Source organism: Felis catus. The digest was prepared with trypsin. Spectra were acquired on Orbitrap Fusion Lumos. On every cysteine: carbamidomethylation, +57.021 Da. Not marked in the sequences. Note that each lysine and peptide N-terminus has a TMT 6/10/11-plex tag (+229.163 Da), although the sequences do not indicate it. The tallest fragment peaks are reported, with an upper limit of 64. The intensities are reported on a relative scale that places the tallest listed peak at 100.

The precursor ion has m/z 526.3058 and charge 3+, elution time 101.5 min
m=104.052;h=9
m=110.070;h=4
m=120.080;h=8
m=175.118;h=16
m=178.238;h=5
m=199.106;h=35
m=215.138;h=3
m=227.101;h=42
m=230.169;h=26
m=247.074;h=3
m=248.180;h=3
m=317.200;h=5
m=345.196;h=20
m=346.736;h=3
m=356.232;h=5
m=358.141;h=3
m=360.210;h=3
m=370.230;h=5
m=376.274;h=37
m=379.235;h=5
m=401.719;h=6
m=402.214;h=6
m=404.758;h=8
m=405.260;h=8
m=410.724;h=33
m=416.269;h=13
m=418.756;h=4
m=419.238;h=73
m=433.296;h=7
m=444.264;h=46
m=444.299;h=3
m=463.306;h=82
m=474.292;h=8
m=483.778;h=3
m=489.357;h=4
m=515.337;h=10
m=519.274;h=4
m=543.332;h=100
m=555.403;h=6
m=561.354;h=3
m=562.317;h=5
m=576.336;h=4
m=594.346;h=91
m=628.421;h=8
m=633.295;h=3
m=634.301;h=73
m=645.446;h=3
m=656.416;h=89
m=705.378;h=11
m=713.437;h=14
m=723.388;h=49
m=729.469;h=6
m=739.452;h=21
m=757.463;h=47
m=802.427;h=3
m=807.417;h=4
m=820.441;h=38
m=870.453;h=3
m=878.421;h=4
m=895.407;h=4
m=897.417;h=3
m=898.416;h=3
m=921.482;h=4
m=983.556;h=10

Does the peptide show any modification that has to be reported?
Modifications to report: none.

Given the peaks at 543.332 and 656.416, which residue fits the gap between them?
Observed 113.084, residue mass 113.084, matched to leucine or isoleucine (L/I).

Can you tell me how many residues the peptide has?
10 residues long.

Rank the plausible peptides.
DVVLTPEMSK (99%)

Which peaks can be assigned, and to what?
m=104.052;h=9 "imm M"
m=110.070;h=4 "none"
m=120.080;h=8 "none"
m=175.118;h=16 "none"
m=178.238;h=5 "none"
m=199.106;h=35 "TP internal"
m=215.138;h=3 "LT internal"
m=227.101;h=42 "PE internal"
m=230.169;h=26 "cleaved tag"
m=247.074;h=3 "none"
m=248.180;h=3 "none"
m=317.200;h=5 "a1"
m=345.196;h=20 "b1"
m=346.736;h=3 "none"
m=356.232;h=5 "none"
m=358.141;h=3 "PEM internal"
m=360.210;h=3 "none"
m=370.230;h=5 "none"
m=376.274;h=37 "y1"
m=379.235;h=5 "none"
m=401.719;h=6 "y5-H2O^2+"
m=402.214;h=6 "y5-NH3^2+"
m=404.758;h=8 "none"
m=405.260;h=8 "none"
m=410.724;h=33 "y5^2+"
m=416.269;h=13 "a2"
m=418.756;h=4 "none"
m=419.238;h=73 "none"
m=433.296;h=7 "none"
m=444.264;h=46 "b2"
m=444.299;h=3 "none"
m=463.306;h=82 "y2"
m=474.292;h=8 "none"
m=483.778;h=3 "none"
m=489.357;h=4 "none"
m=515.337;h=10 "a3"
m=519.274;h=4 "none"
m=543.332;h=100 "b3"
m=555.403;h=6 "none"
m=561.354;h=3 "none"
m=562.317;h=5 "none"
m=576.336;h=4 "y3-H2O"
m=594.346;h=91 "y3"
m=628.421;h=8 "a4"
m=633.295;h=3 "none"
m=634.301;h=73 "none"
m=645.446;h=3 "none"
m=656.416;h=89 "b4"
m=705.378;h=11 "y4-H2O"
m=713.437;h=14 "none"
m=723.388;h=49 "y4"
m=729.469;h=6 "a5"
m=739.452;h=21 "b5-H2O"
m=757.463;h=47 "b5"
m=802.427;h=3 "y5-H2O"
m=807.417;h=4 "none"
m=820.441;h=38 "y5"
m=870.453;h=3 "none"
m=878.421;h=4 "none"
m=895.407;h=4 "none"
m=897.417;h=3 "none"
m=898.416;h=3 "none"
m=921.482;h=4 "y6"
m=983.556;h=10 "b7"